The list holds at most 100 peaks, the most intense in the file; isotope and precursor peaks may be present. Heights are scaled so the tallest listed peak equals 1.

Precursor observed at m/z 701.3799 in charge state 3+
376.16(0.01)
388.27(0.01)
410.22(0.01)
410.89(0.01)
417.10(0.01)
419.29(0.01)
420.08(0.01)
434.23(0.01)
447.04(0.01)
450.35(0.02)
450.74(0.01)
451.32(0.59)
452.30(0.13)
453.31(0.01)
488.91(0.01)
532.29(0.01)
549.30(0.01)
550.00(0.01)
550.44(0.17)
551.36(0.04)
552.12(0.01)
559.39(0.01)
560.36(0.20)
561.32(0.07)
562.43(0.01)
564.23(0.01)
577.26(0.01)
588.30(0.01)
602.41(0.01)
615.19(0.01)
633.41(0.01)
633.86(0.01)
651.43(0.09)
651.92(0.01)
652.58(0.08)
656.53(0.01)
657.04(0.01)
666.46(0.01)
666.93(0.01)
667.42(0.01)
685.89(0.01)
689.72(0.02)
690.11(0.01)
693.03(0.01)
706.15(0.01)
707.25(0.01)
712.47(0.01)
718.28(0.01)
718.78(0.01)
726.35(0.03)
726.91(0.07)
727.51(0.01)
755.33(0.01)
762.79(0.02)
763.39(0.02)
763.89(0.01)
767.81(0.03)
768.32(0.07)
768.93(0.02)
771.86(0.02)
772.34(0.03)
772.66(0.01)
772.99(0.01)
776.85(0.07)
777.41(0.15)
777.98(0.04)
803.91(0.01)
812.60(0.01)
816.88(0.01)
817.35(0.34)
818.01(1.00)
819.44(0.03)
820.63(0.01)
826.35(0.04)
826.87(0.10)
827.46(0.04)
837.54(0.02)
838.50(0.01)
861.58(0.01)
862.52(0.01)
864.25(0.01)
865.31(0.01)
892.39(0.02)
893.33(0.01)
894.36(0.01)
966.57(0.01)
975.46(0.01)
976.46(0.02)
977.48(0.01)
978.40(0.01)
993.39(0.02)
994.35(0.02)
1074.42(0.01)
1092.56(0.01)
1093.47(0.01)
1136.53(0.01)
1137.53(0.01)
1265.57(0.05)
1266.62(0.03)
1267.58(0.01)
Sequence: [+304.2071]-AAIPGFDC[+57.0215]EWTVK[+304.2071]
Conf.: 0.99
Share of listed intensity explained: 48%; Cleavages seen: 6 of 12; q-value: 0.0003; From protein: UDP-glucose 4-epimerase (KY5_0153c, A0A291Q0G1); Position in protein: 282-294; Species: Streptomyces formicae; Residues the ladder does not order: A1-I3, P4-D7, C8-E9
Fragment ions: {"451.32": "y1", "550.44": "y2", "651.43": "y3", "772.34": "y10^2", "560.36": "b3", "976.46": "b7", "1265.57": "b9", "726.35": "b10^2", "776.85": "b11^2", "826.87": "b12^2", "767.81": "b11-H2O^2", "817.35": "b12-H2O^2", "452.30": "y1 13C", "551.36": "y2 13C", "561.32": "b3 13C", "977.48": "b7 13C", "1266.62": "b9 13C"}

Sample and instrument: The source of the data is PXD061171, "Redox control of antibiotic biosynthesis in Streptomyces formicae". The material is from Streptomyces formicae. The digesting enzyme was trypsin. Fragmentation by CID; spectra measured on Orbitrap Eclipse. Fragment m/z values are accurate only to about 0.5.